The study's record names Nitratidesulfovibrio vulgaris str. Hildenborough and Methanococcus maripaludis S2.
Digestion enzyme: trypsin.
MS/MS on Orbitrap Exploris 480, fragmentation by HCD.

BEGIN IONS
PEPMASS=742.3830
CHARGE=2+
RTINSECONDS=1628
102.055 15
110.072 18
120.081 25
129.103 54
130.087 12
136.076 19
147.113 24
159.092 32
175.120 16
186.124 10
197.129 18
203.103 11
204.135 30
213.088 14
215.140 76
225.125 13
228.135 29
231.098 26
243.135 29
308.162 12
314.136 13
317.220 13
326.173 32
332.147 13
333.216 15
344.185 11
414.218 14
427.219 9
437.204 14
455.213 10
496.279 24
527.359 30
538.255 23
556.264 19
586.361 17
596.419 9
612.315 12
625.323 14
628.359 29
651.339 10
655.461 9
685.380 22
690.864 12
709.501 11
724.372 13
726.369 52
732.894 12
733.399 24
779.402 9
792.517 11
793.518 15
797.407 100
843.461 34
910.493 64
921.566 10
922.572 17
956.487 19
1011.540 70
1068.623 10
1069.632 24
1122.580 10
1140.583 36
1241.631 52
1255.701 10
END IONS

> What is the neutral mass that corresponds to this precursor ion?
1482.751 Da, calculated as (m/z − 1.00728) × 2.

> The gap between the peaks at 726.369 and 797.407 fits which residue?
The residue mass of alanine (A) is 71.037, which matches the gap of 71.038.

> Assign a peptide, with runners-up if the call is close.
ELTETLATEYSVK
Estimated confidence: almost certain

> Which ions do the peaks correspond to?
y1 (147.11); y3 (333.22); y4 (496.28); y5 (625.32); y6 (726.37); y7 (797.41); y8 (910.49); y9 (1011.54); y10 (1140.58); y11 (1241.63); b2 (243.14); b3 (344.19); y1-18 (129.10); y1-17 (130.09); y7-18 (779.40); y10-18 (1122.58); y11-18^2 (612.32); b2-18 (225.13); b3-18 (326.17); b4-18 (455.21); b5-18 (556.26); a1 (102.06); a2 (215.14); internal-TE-28 (203.10); internal-TE-18 (213.09); internal-TE (231.10); internal-TET-18 (314.14); internal-TET (332.15); imm. Y (136.08)
Probable co-eluting peptide: LNWFEHKPLLGK [z=2] - y2 (204.14); b2 (228.14); y3 (317.22); b3 (414.22); y5 (527.36); y7 (792.52); y9 (1068.62)